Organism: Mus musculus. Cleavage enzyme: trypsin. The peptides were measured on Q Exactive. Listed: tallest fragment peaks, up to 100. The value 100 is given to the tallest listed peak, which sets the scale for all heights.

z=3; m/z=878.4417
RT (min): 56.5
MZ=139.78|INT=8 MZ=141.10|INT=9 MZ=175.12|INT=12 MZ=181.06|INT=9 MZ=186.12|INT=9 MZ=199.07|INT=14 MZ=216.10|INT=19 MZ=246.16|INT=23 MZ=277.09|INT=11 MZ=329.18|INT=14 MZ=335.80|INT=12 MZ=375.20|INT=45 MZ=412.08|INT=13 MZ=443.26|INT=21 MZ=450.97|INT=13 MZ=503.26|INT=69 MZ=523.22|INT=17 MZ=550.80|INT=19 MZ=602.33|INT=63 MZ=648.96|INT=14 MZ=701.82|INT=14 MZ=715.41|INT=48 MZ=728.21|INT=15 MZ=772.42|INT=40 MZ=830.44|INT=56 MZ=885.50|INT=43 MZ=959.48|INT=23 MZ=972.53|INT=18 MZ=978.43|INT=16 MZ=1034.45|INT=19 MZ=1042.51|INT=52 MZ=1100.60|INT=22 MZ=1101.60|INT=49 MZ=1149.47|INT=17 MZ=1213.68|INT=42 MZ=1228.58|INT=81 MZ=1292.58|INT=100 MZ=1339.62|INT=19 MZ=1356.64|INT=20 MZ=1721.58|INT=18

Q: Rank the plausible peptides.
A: [Carbamidomethyl]-KKLETDISQIQGEM[Oxidation]EDIVQEAR, probable, 85% / K[Carbamidomethyl]KLETDISQIQGEM[Oxidation]EDIVQEAR, unlikely, 5%
Localization is not certain.

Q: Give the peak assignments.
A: 175.12 is y1+ | 186.12 is b1+ | 216.10 is internal SQ | 246.16 is y2+ | 277.09 is internal EM[Oxidation] | 329.18 is internal ISQ | 375.20 is y3+ | 443.26 is b7++ | 503.26 is y4+ | 550.80 is b9++ | 602.33 is y5+ | 701.82 is y12-H2O++ | 715.41 is y6+ | 772.42 is b6+ | 830.44 is y7+ | 885.50 is b7+ | 959.48 is y8+ | 972.53 is b8+ | 1042.51 is y9-CH4SO+ | 1100.60 is b9+ | 1213.68 is b10+ | 1228.58 is y11-CH4SO+ | 1292.58 is y11+ | 1356.64 is y12-CH4SO+

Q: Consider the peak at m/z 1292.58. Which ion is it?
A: The peak at m/z 1292.58 is y11+: the last 11 residues (GEMEDIVQEAR), charge 1+.